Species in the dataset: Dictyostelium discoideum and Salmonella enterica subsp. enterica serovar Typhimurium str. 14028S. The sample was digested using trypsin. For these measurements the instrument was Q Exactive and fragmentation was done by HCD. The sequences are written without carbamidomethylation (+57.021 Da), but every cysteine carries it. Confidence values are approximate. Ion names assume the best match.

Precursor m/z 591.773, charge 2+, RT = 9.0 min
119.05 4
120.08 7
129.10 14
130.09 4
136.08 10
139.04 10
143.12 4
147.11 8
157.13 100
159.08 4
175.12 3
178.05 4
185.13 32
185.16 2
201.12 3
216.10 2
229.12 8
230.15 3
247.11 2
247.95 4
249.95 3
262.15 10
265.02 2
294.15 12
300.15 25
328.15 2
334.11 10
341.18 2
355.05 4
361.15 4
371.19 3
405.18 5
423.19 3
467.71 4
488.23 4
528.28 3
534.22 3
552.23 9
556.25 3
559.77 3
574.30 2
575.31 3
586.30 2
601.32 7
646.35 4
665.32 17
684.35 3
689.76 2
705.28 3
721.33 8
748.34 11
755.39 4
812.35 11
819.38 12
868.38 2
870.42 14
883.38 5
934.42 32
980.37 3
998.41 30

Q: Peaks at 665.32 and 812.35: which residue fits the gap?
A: The residue matching the gap of 147.03 is methionine (M) with oxidation, residue mass 147.04.

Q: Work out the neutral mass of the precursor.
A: By the relation M = (m/z − 1.00728) × 2, M is 1181.531 Da.

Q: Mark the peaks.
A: 129.10 [y1-18] | 130.09 [y1-17] | 147.11 [y1] | 157.13 [a2] | 185.13 [b2] | 201.12 [LD-28 internal] | 229.12 [LD internal] | 230.15 [y2-64] | 294.15 [y2] | 300.15 [b3] | 334.11 [DAM(ox) internal] | 371.19 [b4] | 405.18 [y3-18] | 423.19 [y3] | 488.23 [y4-64] | 534.22 [y4-18] | 552.23 [y4] | 556.25 [y9^2] | 559.77 [prec-64^2] | 601.32 [y5-64] | 665.32 [y5] | 812.35 [y6] | 883.38 [y7] | 934.42 [y8-64] | 998.41 [y8]

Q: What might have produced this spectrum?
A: ALDAM(ox)LEEM(ox)K [0.99]

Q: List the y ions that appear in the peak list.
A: y1, y2, y3, y4, y5, y6, y7, y8 and y9.